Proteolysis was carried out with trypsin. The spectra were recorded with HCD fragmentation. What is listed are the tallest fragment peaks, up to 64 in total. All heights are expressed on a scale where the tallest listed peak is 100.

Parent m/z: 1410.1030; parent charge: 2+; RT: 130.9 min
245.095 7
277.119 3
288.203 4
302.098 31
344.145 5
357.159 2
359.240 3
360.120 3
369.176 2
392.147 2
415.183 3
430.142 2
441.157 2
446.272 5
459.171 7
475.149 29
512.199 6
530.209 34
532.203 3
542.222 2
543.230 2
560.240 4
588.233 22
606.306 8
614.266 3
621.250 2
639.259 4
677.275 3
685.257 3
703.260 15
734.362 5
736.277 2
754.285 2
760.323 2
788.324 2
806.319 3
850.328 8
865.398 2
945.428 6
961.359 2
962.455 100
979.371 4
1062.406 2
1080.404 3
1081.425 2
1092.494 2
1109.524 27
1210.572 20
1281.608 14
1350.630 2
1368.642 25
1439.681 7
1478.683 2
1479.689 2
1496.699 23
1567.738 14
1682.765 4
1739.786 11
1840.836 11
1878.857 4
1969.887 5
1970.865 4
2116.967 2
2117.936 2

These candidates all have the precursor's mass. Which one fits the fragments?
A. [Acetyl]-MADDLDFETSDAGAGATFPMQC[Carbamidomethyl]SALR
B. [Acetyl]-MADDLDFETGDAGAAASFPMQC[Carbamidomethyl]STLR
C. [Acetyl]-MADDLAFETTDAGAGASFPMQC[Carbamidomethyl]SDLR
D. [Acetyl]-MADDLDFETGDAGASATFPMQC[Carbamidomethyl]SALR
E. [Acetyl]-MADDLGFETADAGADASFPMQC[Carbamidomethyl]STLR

[Acetyl]-MADDLDFETGDAGASATFPMQC[Carbamidomethyl]SALR (D). b and y ion matches: 22 for A, 18 for B, 5 for C, 25 for D and 5 for E.

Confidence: very high, 99%
Assignments: y2 at 288.203 | y3 at 359.240 | y4 at 446.272 | y5 at 606.306 | y6 at 734.362 | y7 at 865.398 | y8 at 962.455 | y9 at 1109.524 | y10 at 1210.572 | y11 at 1281.608 | y12 at 1368.642 | y13 at 1439.681 | y14 at 1496.699 | y15 at 1567.738 | y16 at 1682.765 | y17 at 1739.786 | y18 at 1840.836 | y19 at 1969.887 | b2 at 245.095 | b3 at 360.120 | b4 at 475.149 | b5 at 588.233 | b6 at 703.260 | b7 at 850.328 | b8 at 979.371 | y8-17 at 945.428 | y9-17 at 1092.494 | y12-18 at 1350.630 | y14-18 at 1478.683 | b8-18 at 961.359 | b9-18 at 1062.406 | a5 at 560.240 | int. FE at 277.119 | int. ADD at 302.098 | int. DDL at 344.145 | int. PMQ at 357.159 | int. DFE at 392.147 | int. ADDL at 415.183 | int. DDLD at 459.171 | y14-18 isotope at 1479.689